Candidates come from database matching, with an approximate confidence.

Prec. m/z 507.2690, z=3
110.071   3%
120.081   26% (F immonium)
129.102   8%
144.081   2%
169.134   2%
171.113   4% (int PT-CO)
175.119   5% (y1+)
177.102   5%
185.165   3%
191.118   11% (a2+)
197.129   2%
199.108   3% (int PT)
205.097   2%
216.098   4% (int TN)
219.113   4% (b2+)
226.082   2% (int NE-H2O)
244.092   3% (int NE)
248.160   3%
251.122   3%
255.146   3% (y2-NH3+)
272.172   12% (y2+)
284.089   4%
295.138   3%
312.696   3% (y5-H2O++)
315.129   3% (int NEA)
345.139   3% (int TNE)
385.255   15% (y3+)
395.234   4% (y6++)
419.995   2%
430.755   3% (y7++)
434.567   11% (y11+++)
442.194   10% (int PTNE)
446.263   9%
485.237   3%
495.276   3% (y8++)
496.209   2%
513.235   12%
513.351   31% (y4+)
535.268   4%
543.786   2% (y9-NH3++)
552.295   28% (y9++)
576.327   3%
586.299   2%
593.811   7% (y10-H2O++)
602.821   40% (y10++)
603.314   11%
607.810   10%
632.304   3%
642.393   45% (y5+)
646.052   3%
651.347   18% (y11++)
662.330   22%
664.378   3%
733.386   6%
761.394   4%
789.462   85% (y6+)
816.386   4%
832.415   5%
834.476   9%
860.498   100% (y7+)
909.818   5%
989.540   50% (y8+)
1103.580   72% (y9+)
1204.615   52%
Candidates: {"FAPTNEAFEKLPR": 0.99}
Mods: none; Formula: C70H106N18O20; Calculated monoisotopic mass: 1518.7831 Da; Precursor mass error: +1.4 ppm; Share of listed intensity explained: 74%; Bond coverage: 11 of 12; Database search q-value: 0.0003; From protein: Periostin (Postn, Q62009); Position in protein: 274-286; Order not shown by the fragments: F1-A2

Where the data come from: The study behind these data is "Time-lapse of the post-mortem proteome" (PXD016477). The origin of the sample is Mus musculus. Experimental condition: strain: CBB6F1; material: mandible (dentary); genotype: wild type; treatment: post-mortem at 21 °C; time: 24 h post-mortem. Proteolysis: trypsin. Instrument: Q Exactive.